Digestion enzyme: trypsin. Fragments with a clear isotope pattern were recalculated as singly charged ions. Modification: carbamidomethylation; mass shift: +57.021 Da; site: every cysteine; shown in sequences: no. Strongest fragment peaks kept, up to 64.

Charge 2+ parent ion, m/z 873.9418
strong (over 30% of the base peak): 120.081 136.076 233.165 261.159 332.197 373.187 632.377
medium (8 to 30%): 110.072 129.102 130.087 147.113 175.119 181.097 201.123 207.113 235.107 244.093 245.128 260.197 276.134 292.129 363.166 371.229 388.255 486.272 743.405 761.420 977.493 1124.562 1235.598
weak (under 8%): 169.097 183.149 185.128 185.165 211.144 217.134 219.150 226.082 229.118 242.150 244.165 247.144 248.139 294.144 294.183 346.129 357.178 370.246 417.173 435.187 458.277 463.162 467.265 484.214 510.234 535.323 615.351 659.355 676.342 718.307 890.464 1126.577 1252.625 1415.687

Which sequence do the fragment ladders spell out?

Precursor (2+) at m/z 873.9418: neutral mass 1745.869 Da.

y series from the C-terminal end, starting value H2O + H+ (19.018):
y1 147.113: +128.095 = K
y2 260.197: +113.084 = L/I
y3 388.255: +128.058 = Q
y4 535.323: +147.068 = F
y5 632.377: +97.054 = P
y6 761.420: +129.043 = E
y7 890.464: +129.044 = E
y8 977.493: +87.029 = S
y9 1124.562: +147.069 = F
y10 1252.625: +128.063 = Q
y11 1415.687: +163.062 = Y
Spacing between the final y ion and MH+: 331.19 = residues left unassigned

b series read N-terminus first; origin at a proton (1.007):
b2 261.159: +260.152 = tentatively F + L/I, order unknown
b3 332.197: +71.038 = A

These singly charged ions give only part of the sequence: <260.152>AYQFSEEPFQLK. L stands for leucine or isoleucine, which have the same mass.

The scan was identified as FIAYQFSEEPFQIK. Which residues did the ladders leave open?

FI accounts for the 260.152 gap (calc. 260.152).
Peptide mass: 1745.866 Da (calculated).

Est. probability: 99%
Peak labels:
- 147.11: y_1 +K
- 260.20: y_2 +I
- 388.26: y_3 +Q
- 535.32: y_4 +F
- 632.38: y_5 +P
- 761.42: y_6 +E
- 890.46: y_7 +E
- 977.49: y_8 +S
- 1124.56: y_9 +F
- 1252.63: y_10 +Q
- 1415.69: y_11 +Y
- 261.16: b_2 +FI
- 332.20: b_3 +A
- 129.10: y_1-H2O
- 130.09: y_1-NH3
- 370.25: y_3-H2O
- 371.23: y_3-NH3
- 615.35: y_5-NH3
- 743.41: y_6-H2O
- 1235.60: y_10-NH3
- 233.17: a_2
- 185.13: internal IA
- 207.11: internal AY-CO
- 217.13: internal PF-CO
- 235.11: internal AY
- 242.15: internal QI
- 245.13: internal PF
- 248.14: internal QF-CO
- 276.13: internal QF
- 292.13: internal YQ
- 363.17: internal AYQ
- 373.19: internal PFQ
- 486.27: internal PFQI
- 510.23: internal AYQF
- 120.08: imm F
- 136.08: imm Y